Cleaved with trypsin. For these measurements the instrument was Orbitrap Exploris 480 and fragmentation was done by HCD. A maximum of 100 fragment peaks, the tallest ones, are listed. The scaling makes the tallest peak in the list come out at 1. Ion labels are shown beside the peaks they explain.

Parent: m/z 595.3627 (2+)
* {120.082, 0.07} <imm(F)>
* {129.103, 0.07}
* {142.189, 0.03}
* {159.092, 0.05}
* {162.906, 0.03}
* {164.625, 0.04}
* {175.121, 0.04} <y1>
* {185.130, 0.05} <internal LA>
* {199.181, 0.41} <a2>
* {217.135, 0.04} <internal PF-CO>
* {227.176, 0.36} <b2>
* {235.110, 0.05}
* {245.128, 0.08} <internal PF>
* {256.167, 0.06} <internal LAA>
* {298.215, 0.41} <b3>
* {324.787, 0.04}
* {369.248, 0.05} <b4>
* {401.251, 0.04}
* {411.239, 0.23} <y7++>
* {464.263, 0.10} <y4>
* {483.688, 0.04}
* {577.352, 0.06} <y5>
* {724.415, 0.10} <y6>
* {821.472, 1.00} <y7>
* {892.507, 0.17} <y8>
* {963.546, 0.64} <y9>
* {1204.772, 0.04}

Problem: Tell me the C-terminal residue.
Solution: Residue: arginine (R).

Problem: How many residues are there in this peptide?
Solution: Length: 11 residues.

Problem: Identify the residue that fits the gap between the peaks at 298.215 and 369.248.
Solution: That is a gap of 71.033, so it matches alanine (A) (residue mass 71.037).

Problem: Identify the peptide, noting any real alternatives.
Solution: LLAAPFIAAFR, 0.99